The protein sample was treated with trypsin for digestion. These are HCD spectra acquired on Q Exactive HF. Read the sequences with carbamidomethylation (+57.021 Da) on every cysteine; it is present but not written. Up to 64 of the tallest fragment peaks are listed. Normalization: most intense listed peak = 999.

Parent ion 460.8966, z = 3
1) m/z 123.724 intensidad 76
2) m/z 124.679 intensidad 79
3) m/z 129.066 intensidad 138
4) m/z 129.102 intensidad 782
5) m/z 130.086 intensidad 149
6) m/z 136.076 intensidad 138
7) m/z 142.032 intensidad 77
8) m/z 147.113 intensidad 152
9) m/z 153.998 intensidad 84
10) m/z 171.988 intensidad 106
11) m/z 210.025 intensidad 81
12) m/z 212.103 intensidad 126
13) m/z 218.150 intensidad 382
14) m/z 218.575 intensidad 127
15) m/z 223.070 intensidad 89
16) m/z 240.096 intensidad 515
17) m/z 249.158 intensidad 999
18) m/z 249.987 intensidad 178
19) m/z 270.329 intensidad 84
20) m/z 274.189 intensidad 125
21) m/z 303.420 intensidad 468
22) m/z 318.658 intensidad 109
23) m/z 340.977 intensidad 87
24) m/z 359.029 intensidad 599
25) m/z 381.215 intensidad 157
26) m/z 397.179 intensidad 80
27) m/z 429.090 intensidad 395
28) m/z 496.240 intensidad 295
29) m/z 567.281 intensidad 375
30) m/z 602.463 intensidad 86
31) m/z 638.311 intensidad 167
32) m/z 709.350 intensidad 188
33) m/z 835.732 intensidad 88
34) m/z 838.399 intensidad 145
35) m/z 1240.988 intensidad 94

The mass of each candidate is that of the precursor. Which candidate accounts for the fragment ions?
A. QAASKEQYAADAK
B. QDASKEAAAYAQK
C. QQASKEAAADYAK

The peptide is QQASKEAAADYAK (C). The counts of b and y ions that match are 3 for A, 1 for B and 8 for C.

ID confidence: 99%
Ion assignments: 129.10: y1-H2O, 130.09: y1-NH3, 136.08: immonium Y, 147.11: y1, 218.15: y2, 240.10: b2-NH3, 381.22: y3, 397.18: b4-H2O, 496.24: y4, 567.28: y5, 638.31: y6, 709.35: y7, 838.40: y8